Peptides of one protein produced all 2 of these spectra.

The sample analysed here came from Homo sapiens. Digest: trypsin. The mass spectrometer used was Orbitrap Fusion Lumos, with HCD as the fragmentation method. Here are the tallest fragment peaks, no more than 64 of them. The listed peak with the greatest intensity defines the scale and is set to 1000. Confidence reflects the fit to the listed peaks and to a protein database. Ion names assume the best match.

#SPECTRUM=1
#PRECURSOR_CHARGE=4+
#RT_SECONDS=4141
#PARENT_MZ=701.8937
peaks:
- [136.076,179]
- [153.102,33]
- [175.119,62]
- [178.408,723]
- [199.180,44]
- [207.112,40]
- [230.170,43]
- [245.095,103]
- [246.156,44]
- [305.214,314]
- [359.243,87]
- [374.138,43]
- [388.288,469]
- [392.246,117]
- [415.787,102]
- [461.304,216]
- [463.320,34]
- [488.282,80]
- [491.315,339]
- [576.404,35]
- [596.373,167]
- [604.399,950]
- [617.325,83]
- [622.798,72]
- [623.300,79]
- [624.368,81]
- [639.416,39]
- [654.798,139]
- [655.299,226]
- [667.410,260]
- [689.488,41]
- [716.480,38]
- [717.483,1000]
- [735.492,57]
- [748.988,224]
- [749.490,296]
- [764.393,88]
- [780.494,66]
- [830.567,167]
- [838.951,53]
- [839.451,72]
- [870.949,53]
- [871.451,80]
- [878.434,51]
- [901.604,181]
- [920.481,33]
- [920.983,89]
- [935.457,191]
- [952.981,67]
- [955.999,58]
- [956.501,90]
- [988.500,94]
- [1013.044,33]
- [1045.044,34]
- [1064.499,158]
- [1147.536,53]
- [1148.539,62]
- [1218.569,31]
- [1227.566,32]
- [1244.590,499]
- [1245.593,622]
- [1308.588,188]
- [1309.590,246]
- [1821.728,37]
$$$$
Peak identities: b4 at 717.483; b3 at 604.399; y11-CH4SO iso1 at 1245.593; y11-CH4SO at 1244.590; b2 at 491.315; whole tag at 305.214; b8(2+) iso1 at 749.490; internal AYK[TMTpro] at 667.410; y11 iso1 at 1309.590; b8(2+) at 748.988; y8 at 935.457; y11 at 1308.588; b6 at 901.604; Imm-Y at 136.076; internal YK[TMTpro] at 596.373; b5 at 830.567; y9 at 1064.499; y11(2+) at 654.798; b1 at 392.246; internal PM[Oxidation] at 245.095; y6 at 764.393; y3 at 359.243; y5 at 617.325; y12(2+) iso1 at 871.451; y4 at 488.282; y11-CH4SO(2+) iso1 at 623.300; y11-CH4SO(2+) at 622.798; y12-CH4SO(2+) iso1 at 839.451; internal LAYK[TMTpro] at 780.494; y10-CH4SO iso1 at 1148.539; y1 at 175.119; y12-CH4SO(2+) at 838.951; y12(2+) at 870.949; y10-CH4SO at 1147.536; y7 at 878.434; y2 at 246.156; internal PM[Oxidation]E at 374.138; a4 at 689.488; a3 at 576.404; a2 at 463.320
Likeliest peptide: [TMTpro]-SVLLLAYK[TMTpro]PM[Oxidation]EGNFEEIAR, 0.99

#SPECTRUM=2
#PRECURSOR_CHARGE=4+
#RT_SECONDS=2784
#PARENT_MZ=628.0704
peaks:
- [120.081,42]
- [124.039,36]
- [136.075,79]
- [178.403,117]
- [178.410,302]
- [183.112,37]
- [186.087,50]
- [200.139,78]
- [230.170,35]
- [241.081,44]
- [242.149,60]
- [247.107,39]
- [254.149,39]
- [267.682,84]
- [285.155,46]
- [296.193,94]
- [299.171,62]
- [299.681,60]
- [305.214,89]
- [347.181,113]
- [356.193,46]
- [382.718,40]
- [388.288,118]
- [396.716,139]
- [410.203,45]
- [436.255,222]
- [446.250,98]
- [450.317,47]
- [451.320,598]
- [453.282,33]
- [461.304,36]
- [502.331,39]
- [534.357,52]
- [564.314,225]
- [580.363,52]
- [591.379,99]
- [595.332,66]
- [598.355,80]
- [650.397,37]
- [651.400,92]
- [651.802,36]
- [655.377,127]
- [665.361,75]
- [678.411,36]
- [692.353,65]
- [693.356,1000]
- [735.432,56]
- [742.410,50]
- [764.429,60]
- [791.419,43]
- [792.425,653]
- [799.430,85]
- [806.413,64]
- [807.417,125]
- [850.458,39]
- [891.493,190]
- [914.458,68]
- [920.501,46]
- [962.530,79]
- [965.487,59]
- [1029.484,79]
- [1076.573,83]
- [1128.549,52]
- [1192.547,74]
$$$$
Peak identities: b3 at 693.356; b4 at 792.425; y1 at 451.320; b2 at 564.314; b1 at 436.255; b5 at 891.493; y3 at 655.377; y3-CH4SO at 591.379; whole tag at 305.214; y5 at 799.430; y2-CH4SO(2+) at 267.682; b7 at 1076.573; y2 at 598.355; Imm-Y at 136.075; y7 at 1029.484; b6 at 962.530; a3 at 665.361; y8 at 1192.547; y6 at 914.458; internal ANL at 299.171; internal LQ at 242.149; a4 at 764.429; y2(2+) at 299.681; y7-CH4SO at 965.487; y5-CH4SO at 735.432; y8-CH4SO at 1128.549; y2-CH4SO at 534.357; y4 at 742.410; internal AN at 186.087; internal VAN at 285.155; internal NLQ at 356.193; y6-CH4SO at 850.458; y4-CH4SO at 678.411; y9-H2O(2+) at 651.802
Likeliest peptide: [TMTpro]-MQEVVANLQYDDGSGM[Oxidation]K[TMTpro], 0.99

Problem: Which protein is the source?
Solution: DNA damage-binding protein 1 (DDB1, Q16531).

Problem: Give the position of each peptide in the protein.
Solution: SVLLLAYKPMEGNFEEIAR (929-947), MQEVVANLQYDDGSGMK (1105-1121).

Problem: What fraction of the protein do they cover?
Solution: Sequence coverage: 36/1140 residues, 3%.